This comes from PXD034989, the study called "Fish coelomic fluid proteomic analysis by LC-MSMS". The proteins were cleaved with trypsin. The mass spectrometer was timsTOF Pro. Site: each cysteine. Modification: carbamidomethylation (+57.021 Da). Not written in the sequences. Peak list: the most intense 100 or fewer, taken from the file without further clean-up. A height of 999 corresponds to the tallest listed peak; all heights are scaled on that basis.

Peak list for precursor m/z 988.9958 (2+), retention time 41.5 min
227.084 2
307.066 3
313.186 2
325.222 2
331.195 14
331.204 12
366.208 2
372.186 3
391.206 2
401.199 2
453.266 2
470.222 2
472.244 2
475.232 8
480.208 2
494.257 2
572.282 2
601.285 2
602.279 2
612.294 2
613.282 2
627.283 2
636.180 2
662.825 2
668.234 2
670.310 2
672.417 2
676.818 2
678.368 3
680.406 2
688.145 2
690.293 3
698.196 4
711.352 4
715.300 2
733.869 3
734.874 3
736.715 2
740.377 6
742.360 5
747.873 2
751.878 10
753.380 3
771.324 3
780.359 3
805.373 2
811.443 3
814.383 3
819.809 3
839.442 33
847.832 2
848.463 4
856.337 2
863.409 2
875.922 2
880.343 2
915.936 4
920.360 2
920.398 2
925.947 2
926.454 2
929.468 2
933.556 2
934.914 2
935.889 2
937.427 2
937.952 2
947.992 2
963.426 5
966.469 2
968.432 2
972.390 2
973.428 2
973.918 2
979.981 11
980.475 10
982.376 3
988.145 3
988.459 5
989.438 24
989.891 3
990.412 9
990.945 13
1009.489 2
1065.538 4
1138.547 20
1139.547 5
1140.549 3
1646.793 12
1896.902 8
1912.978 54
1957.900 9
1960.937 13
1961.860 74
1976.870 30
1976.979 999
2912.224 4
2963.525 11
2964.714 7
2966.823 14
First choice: KVCSPPAVPEGM[Oxidation]TLYPSK
ID confidence: 60%
Lower-ranked matches: another sequence or form (prob. 40%)
Neutral mass: 1975.977 Da
Interpreted peaks:
ion	m/z
y3	331.20
y4	494.26
y10	1138.55
y14^2	751.88
b4	475.23
b5	572.28
b7	740.38
b8	839.44
b10	1065.54
b14^2	742.36
b15	1646.79
b17^2	915.94
y3-H2O	313.19
b13-H2O^2	676.82
b14-NH3^2	733.87
b16-H2O^2	863.41
p-H2O^2	979.98
p	1976.98
p-H2O^2 isotope	980.48
y10 isotope	1139.55
y10 2nd isotope	1140.55